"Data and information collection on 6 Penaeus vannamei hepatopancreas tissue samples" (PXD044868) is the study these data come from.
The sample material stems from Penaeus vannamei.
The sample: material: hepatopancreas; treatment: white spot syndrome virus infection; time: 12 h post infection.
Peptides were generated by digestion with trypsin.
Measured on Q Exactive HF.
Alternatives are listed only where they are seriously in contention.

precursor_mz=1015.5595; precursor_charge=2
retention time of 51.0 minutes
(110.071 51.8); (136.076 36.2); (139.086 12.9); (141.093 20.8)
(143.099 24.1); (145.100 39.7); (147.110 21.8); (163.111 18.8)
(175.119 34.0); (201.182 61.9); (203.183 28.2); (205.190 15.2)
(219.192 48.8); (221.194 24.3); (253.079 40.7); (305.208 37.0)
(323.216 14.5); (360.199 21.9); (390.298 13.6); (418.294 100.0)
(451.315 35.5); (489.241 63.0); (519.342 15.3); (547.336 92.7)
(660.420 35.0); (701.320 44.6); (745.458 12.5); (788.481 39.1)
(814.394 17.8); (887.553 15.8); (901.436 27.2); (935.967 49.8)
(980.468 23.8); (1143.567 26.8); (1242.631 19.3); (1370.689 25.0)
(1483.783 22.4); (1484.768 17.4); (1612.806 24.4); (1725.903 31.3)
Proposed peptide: (itraq8)-LEIQVEISLPDEQGR (0.99)
PTMs: an iTRAQ 8-plex tag on the N-terminus; Formula: C81[13C]7H148N23[15N]O30; Monoisotopic mass: 2029.0998 Da; Precursor error: +2.3 ppm; Share of listed intensity explained: 49%; Bonds covered: 11 of 14; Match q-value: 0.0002; Taxon: Penaeus vannamei; Observed mass: 2029.104 Da
What each peak is:
175.119 → y1
360.199 → y3
390.298 → a1
418.294 → b1
489.241 → y4
519.342 → a2
547.336 → b2
660.420 → b3
701.320 → y6
788.481 → b4
814.394 → y7
887.553 → b5
901.436 → y8
1143.567 → y10
1242.631 → y11
1370.689 → y12
1483.783 → y13
1612.806 → y14